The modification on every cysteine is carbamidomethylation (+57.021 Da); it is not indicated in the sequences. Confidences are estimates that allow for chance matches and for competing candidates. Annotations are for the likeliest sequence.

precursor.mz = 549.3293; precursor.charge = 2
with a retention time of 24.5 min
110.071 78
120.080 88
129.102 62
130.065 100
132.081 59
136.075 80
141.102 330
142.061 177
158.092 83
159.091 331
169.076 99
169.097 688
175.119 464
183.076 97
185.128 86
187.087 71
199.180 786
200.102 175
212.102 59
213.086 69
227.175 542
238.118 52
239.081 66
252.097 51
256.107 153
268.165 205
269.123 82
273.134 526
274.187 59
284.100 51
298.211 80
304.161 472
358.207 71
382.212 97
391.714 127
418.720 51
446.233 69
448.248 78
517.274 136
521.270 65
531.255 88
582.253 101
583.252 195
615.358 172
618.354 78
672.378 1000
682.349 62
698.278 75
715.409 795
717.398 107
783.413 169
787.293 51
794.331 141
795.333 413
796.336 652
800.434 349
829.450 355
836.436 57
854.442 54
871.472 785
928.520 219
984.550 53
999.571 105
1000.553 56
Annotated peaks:
y1 175.12
y2 274.19
y6 615.36
y7 672.38
y8 800.43
y9 871.47
y10 984.55
b2 227.18
b3 298.21
y1-NH3 158.09
y8-NH3 783.41
y9-NH3 854.44
a2 199.18
Proposed peptides:
* LLAQGGGNIVR (90%)
Formula: C47H84N16O14
Monoisotopic mass: 1096.6353 Da
Mass error: +8.0 ppm
Cleavages seen: 7 of 10
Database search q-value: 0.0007
Observed mass: 1096.644 Da

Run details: Protease used: trypsin. Tandem mass spectra were obtained on Q Exactive by means of HCD fragmentation.